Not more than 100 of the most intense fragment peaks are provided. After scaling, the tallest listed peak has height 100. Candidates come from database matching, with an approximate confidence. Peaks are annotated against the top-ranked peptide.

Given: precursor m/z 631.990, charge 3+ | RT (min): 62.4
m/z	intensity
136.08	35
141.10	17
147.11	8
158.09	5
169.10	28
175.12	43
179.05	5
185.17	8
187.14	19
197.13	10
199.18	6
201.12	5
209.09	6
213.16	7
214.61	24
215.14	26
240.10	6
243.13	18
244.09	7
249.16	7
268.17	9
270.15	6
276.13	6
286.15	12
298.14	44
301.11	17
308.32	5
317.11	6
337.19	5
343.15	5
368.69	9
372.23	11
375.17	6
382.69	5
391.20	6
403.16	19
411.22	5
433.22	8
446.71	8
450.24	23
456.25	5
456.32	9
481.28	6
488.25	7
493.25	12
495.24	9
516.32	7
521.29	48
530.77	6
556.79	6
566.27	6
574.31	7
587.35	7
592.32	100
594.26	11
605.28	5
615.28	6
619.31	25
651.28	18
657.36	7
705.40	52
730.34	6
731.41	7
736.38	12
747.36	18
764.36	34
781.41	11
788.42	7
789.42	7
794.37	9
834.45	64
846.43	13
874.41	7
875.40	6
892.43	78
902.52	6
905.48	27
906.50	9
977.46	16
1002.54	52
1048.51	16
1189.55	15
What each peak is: {"175.12": "y1 +R", "450.24": "y3 +FQ", "521.29": "y4 +A", "592.32": "y5 +A", "705.40": "y6 +I", "834.45": "y7 +E", "905.48": "y8 +A", "1002.54": "y9 +P", "301.11": "b3 +DGQ", "594.26": "b6 +VGH", "651.28": "b7 +G", "764.36": "b8 +L", "382.69": "b8++", "892.43": "b9 +Q", "446.71": "b9++", "495.24": "b10++ +P", "530.77": "b11++ +A", "1189.55": "b12 +E", "158.09": "y1-NH3", "286.15": "y2-NH3", "433.22": "y3-NH3", "493.25": "y9-NH3++", "556.79": "y10-H2O++", "788.42": "y15-H2O++", "874.41": "b9-H2O", "875.40": "b9-NH3", "736.38": "a8", "141.10": "internal PA-CO", "169.10": "internal PA", "215.14": "internal EI-CO", "243.13": "internal EI", "276.13": "internal FQ", "298.14": "internal PAE", "411.22": "internal PAEI"}
Peptide call: DGQVGHGLQPAEIAAFQR
Certainty: very strong, 99%
Runners-up: none close
Mods: none; Matched intensity: 65%; Protein: Retinal guanylyl cyclase 2 (Gucy2f, Q5SDA5); Observed mass: 1892.948 Da; Stretches of unproven order: D1-Q3, V4-H6, F16-Q17

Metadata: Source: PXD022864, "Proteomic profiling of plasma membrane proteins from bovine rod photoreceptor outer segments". Organisms in this study: Bos taurus and Mus musculus. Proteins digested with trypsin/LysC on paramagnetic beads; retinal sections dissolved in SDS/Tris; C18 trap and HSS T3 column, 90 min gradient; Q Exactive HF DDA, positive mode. Proteins were cut into peptides with trypsin. Spectra from Q Exactive HF, fragmentation method HCD.